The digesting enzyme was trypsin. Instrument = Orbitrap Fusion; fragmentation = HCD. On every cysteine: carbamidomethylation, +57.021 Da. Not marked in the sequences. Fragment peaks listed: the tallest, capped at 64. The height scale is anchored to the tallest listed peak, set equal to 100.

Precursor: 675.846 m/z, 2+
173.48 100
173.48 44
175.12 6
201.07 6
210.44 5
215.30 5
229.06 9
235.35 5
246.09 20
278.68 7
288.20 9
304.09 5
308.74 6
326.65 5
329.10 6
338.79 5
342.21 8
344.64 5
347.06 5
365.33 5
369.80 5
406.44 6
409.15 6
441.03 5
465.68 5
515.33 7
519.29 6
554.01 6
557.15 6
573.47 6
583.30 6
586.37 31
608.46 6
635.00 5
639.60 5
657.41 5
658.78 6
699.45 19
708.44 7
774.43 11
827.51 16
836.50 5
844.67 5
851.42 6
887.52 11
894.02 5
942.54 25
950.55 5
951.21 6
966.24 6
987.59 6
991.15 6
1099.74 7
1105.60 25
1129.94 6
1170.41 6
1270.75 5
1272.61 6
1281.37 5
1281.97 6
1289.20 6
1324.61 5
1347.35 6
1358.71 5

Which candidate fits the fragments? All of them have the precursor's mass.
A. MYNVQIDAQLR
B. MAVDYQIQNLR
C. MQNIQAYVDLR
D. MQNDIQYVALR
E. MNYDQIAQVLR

Choose E, MNYDQIAQVLR.

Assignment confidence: 0.99
What each peak is: 586.37 [y5]; 1105.60 [y9]; 942.54 [y8]; 246.09 [b2]; 699.45 [y6]; 827.51 [y7]; 229.06 [b2-NH3]; 288.20 [y2]; 515.33 [y4]; 175.12 [y1]; 409.15 [b3]